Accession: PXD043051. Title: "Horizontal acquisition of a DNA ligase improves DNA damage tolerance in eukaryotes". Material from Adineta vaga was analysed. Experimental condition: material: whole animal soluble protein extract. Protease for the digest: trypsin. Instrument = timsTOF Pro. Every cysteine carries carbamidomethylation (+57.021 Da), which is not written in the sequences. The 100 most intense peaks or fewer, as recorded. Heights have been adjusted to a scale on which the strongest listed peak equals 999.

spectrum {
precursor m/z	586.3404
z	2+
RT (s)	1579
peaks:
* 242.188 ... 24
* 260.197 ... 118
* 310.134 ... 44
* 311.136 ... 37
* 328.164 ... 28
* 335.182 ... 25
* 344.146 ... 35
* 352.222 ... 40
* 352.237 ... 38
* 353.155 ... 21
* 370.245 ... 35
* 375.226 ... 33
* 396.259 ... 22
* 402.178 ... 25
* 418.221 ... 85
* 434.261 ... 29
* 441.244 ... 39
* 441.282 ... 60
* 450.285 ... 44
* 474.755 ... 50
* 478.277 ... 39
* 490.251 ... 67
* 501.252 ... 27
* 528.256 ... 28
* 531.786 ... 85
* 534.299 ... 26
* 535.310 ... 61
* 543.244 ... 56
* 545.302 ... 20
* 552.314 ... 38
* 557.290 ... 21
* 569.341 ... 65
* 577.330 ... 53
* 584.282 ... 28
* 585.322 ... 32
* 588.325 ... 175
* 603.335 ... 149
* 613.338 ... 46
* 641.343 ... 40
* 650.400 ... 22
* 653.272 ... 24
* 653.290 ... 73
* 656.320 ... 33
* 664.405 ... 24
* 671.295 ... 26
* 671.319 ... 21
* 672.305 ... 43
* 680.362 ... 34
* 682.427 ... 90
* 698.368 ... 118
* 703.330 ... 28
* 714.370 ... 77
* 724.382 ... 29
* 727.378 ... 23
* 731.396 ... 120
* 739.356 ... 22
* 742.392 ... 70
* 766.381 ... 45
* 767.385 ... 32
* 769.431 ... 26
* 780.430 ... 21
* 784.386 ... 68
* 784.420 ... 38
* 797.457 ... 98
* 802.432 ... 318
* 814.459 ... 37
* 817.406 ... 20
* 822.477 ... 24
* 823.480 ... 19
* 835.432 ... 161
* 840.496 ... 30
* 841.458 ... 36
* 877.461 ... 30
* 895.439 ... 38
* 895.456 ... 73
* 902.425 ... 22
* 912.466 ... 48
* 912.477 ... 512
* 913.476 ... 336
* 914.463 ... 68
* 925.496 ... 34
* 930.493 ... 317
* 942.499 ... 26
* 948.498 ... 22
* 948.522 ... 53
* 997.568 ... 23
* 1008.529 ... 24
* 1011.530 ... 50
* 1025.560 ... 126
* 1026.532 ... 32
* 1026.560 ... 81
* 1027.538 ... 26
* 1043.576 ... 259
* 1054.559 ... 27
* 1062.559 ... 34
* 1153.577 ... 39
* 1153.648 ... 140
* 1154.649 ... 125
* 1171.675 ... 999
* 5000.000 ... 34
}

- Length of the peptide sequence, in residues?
  The peptide has 10 residues.

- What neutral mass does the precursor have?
  First m/z − 1.00728, then × 2: 1170.666 Da.

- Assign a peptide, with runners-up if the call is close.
  1) KLQAQLDDLK, probability 99%

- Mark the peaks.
  242.188 b2, 260.197 y2, 328.164 int(QAQ), 344.146 int(LDD), 352.237 b3-H2O, 370.245 b3, 375.226 y3, 441.244 int(LQAQ), 441.282 b4, 490.251 y4, 552.314 b5-NH3, 569.341 b5, 577.330 precursor-H2O^2+, 603.335 y5, 664.405 b6-H2O, 682.427 b6, 714.370 y6-NH3, 731.396 y6, 780.430 b7-NH3, 784.420 y7-H2O, 797.457 b7, 802.432 y7, 895.456 b8-NH3, 912.477 b8, 913.476 b8 13C, 930.493 y8, 997.568 a9, 1008.529 b9-NH3, 1025.560 b9, 1026.560 b9 13C, 1043.576 y9, 1171.675 precursor

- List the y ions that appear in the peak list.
  y2, y3, y4, y5, y6, y7, y8 and y9.